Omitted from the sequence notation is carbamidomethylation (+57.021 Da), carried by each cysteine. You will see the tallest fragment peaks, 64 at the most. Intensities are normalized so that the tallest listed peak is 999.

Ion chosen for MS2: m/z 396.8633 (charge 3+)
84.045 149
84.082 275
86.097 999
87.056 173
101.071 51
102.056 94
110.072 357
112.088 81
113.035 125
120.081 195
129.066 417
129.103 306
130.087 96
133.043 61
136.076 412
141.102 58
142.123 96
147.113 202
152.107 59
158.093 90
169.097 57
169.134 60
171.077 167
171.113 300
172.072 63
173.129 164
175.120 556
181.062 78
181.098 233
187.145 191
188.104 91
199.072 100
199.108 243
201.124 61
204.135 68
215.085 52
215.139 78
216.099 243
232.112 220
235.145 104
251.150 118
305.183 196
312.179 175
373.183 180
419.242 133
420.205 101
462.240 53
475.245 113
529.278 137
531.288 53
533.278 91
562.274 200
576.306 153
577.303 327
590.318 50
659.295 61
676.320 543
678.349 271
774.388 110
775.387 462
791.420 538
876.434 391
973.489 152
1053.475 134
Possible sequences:
  TNPTVNSYHR (very high, 99%)
PTMs: none
Chemical formula: C50H77N17O17
Theoretical neutral mass: 1187.5683 Da
Precursor error: -0.2 ppm
Intensity explained: 35%
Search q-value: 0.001
From protein: Glutamine synthetase (glnA3, A0ABY3Z7X3)
Protein positions: 311-320
Species: Streptomyces rimosus
Cleavage: one end was not made by the enzyme
Annotated peaks: 87.056: immonium N | 110.072: immonium H | 112.088: immonium R-NH3 | 136.076: immonium Y | 158.093: y_1-NH3 | 175.120: y_1 | 188.104: a_2 | 199.072: b_2-NH3 | 216.099: b_2 | 312.179: y_2 | 475.245: y_3 | 562.274: y_4 | 659.295: y_5-NH3 | 676.320: y_5 | 775.387: y_6 | 876.434: y_7 | 973.489: y_8

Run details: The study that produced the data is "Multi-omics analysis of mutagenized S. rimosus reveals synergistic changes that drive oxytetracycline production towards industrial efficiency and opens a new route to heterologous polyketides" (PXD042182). The specimen is from Streptomyces rimosus subsp. rimosus. Glass-bead lysis in ammonium bicarbonate, trifluoroethanol, DTT/iodoacetamide, trypsin digestion, SepPak cleanup; nanoLC C18 67 min gradient on Q Exactive Plus, data-dependent top 10 HCD; MaxQuant label-free quantification. The sample: material: cells. The enzyme used for digestion was trypsin. Fragments with a clear isotope pattern were recalculated as singly charged ions.